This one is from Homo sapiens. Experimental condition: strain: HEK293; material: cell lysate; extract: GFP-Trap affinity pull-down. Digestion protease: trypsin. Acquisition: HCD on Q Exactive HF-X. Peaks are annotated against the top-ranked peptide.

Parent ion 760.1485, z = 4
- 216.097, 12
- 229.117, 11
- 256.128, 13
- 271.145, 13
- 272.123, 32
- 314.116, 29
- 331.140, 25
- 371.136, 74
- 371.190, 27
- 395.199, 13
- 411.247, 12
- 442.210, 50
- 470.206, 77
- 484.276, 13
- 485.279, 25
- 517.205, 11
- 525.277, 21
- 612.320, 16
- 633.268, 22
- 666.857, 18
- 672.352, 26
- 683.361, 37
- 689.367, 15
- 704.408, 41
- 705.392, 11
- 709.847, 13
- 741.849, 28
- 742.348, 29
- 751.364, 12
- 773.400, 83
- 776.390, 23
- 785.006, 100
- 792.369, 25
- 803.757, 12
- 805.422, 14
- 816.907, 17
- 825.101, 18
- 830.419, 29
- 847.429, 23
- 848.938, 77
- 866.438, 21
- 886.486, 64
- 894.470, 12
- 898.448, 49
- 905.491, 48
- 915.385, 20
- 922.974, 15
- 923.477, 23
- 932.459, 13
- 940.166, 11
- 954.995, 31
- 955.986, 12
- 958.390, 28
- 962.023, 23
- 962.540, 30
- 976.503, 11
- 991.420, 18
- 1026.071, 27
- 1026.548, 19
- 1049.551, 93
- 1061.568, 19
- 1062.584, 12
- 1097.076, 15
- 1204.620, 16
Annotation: y13²⁺ 704.408 | y15²⁺ +SD 805.422 | y16²⁺ +S 848.938 | y17²⁺ +L 905.491 | y18²⁺ +I 962.023 | y19²⁺ +Q 1026.071 | y20²⁺ +A 1061.568 | y21²⁺ +A 1097.076 | y23²⁺ +SQ 1204.620 | b3 +AMQ 331.140 | b5 +AD 517.205 | b3-NH3 314.116
Shortlist: {"AMQADISQAAQILSSDPSRTHQALGILSK": "90%"}
Mods: none
Chemical formula: C128H217N39O44S
Calculated mass: 3036.5662 Da
Matched intensity: 19%
Cleavages seen: 11 of 28
Protein match: Lamina-associated polypeptide 2, isoform alpha (TMPO, P42166)
Organism: Homo sapiens
Neutral mass: 3036.565 Da
Residues the ladder does not order: A1-Q3, A4-D5, S7-Q8, S15-D16, P17-K29